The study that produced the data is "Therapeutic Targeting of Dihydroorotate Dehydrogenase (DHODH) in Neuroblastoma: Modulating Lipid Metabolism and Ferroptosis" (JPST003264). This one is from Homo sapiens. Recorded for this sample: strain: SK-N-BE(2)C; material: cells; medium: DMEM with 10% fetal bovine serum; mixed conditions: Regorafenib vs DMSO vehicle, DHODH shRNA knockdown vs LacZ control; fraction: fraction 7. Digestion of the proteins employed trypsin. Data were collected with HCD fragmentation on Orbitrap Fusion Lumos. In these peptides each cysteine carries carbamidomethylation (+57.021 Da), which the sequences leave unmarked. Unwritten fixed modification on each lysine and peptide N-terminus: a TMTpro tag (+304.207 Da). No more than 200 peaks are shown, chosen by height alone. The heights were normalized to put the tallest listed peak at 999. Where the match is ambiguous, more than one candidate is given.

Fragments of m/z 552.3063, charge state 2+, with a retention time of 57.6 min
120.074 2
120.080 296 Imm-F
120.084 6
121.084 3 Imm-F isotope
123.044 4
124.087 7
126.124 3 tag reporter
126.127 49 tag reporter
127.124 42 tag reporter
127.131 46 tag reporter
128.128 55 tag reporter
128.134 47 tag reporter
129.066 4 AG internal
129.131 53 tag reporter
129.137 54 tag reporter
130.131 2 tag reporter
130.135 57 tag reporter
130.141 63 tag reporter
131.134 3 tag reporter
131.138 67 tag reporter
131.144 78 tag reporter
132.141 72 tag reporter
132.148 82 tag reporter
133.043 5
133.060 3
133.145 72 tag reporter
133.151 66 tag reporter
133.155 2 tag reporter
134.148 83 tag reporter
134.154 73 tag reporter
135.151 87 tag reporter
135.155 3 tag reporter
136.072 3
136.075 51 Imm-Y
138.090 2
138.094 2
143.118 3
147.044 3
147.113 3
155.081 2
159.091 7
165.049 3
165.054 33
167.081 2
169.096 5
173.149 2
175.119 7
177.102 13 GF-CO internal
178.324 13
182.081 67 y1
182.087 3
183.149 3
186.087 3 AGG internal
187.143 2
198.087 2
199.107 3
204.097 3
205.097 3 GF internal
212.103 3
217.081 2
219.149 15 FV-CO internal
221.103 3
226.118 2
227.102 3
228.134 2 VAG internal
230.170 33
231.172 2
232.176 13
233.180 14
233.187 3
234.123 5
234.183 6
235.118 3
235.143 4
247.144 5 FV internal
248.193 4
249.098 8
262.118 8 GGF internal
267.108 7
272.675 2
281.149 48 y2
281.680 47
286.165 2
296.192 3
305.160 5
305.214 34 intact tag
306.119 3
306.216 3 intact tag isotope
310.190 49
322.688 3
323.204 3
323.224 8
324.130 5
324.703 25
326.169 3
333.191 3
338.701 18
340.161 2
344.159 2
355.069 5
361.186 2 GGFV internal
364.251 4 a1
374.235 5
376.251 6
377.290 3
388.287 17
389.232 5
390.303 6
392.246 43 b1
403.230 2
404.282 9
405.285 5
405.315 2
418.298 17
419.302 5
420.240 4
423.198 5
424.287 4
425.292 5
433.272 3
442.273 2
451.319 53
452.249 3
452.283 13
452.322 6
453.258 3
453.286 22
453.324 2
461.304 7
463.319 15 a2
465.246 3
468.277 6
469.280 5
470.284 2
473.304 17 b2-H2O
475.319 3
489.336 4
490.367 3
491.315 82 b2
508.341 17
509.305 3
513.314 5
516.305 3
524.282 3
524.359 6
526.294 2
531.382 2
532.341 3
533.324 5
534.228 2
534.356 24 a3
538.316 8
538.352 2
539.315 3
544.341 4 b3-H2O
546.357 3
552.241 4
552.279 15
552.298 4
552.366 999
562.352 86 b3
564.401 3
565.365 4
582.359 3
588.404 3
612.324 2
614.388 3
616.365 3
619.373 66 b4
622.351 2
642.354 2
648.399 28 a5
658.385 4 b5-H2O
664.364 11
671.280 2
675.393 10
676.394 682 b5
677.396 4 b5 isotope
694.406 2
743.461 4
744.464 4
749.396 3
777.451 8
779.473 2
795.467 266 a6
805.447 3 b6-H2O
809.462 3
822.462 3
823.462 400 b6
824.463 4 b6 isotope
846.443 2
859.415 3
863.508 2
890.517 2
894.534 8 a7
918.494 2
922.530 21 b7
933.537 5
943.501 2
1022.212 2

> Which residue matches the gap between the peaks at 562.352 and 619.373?
The difference is 57.021, which corresponds to glycine (G), residue mass 57.021.

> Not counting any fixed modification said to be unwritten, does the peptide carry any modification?
Modifications to report: none.

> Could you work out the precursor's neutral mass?
1102.598 Da; that is (m/z − 1.00728) times 2.

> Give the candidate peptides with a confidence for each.
SVAGGFVY
Reliability: 99%
Competing matches: none in contention

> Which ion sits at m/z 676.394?
m/z 676.394, ion b5, the first 5 residues (SVAGG), charge 1+.